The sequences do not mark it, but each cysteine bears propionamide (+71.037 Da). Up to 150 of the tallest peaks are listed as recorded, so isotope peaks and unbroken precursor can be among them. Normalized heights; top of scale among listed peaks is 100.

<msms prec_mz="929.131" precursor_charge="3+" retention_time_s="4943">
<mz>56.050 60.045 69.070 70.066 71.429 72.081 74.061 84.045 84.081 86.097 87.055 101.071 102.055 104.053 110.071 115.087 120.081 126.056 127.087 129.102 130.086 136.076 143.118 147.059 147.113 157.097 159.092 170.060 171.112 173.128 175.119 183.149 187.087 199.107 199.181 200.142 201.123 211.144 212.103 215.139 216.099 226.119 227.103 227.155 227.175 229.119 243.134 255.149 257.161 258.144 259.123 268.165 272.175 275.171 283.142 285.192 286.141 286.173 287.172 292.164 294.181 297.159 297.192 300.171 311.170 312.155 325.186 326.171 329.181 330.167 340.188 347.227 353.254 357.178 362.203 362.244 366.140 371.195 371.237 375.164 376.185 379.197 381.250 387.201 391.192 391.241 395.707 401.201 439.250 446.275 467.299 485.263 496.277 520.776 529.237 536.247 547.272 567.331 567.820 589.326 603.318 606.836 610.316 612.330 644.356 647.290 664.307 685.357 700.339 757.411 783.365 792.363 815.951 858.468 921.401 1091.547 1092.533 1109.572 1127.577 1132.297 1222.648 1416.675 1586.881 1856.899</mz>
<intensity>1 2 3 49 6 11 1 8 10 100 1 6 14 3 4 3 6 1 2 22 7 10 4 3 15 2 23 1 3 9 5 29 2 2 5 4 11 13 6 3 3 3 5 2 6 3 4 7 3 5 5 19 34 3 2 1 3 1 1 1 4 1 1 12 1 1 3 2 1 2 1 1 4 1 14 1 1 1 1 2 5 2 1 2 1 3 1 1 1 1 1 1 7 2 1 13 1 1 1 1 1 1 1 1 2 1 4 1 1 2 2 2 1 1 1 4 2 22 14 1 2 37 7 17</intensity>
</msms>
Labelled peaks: y1 +K (147.113) | y1^2 (74.061) | y2 +Q (275.171) | y3 +S (362.203) | y4 +C (536.247) | y5 +Q (664.307) | y6 +Q (792.363) | y7 +E (921.401) | y12 (1416.675) | b2 +WL (300.171) | b3 +S (387.201) | b5 +TR (644.356) | b8^2 +PEV (485.263) | b9^2 +A (520.776) | b10 +S (1127.577) | b12^2 +IE (685.357) | y1-18 (129.102) | y1-17 (130.086) | y2-18 (257.161) | y2-17 (258.144) | b10-18 (1109.572) | b11-18 (1222.648) | b11-17^2 (612.330) | a2 (272.175) | VA-28 internal (143.118) | VA internal (171.112) | LS-28 internal (173.128) | PL-28 internal (183.149) | PE-28 internal (199.107) | LS internal (201.123) | PL internal (211.144) | IE-28 internal (215.139) | SQ internal (216.099) | PE internal (227.103) | EV internal (229.119) | IE internal (243.134) | PLG internal (268.165) | GLD internal (286.141) | SIE-18 internal (312.155) | PEV internal (326.171) | SIE internal (330.167) | IEP internal (340.188) | PLGL internal (381.250) | ASIE internal (401.201) | PLGLD internal (496.277) | S immonium (60.045) | P immonium (70.066) | V immonium (72.081) | E-18 immonium (84.045) | K-17 immonium (84.081) | L/I immonium (86.097) | Q immonium (101.071) | E immonium (102.055) | W immonium (159.092)
Peptide candidates:
  WLSTRPEVASIEPLGLDEQQCSQK (very high)
PTMs: only the fixed ones
Backbone bonds with an ion: 14 of 23
Precursor neutral mass: 2784.371 Da
Residues whose order the peaks leave open: W1-L2, T4-R5, P6-V8, I11-E12, P13-D17

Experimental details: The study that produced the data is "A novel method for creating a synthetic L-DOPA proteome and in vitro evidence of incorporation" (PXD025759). The sample comes from Homo sapiens. The sample: strain: SH-SY5Y; material: cell lysate tryptic digest (pooled, untreated cells); treatment: none (unconverted control digest); dose: none. Digestion enzyme: trypsin. The mass spectrometer was Q Exactive.